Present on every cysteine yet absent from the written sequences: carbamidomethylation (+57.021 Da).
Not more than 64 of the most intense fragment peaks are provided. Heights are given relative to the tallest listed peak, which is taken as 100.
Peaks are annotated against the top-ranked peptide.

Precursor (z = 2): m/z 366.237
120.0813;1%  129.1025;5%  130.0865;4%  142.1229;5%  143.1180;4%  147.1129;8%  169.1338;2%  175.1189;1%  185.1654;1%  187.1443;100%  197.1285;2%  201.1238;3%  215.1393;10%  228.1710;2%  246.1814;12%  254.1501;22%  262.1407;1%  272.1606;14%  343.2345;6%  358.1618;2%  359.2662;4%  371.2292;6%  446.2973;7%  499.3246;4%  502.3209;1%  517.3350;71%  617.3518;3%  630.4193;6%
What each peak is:
* 147.1129 = y1 +K
* 246.1814 = y2 +V
* 359.2662 = y3 +L
* 446.2973 = y4 +S
* 517.3350 = y5 +A
* 630.4193 = y6 +I
* 215.1393 = b2 +TI
* 129.1025 = y1-H2O
* 130.0865 = y1-NH3
* 228.1710 = y2-H2O
* 499.3246 = y5-H2O
* 197.1285 = b2-H2O
* 187.1443 = a2
* 201.1238 = internal SL
* 254.1501 = internal IAS-H2O
* 272.1606 = internal IAS
* 371.2292 = internal ASLV
First choice: TIASLVK (confident)
Mods: none
Chemical formula: C33H62N8O10
Theoretical neutral mass: 730.4589 Da
Intensity explained: 91%
From protein: REST corepressor 3 (RCOR3, Q9P2K3)
Species: Homo sapiens
Precursor neutral mass: 730.459 Da
Residues whose order the peaks leave open: none

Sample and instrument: The sample derives from Homo sapiens. Digestion of the proteins employed trypsin. MS2 fragmentation method: HCD.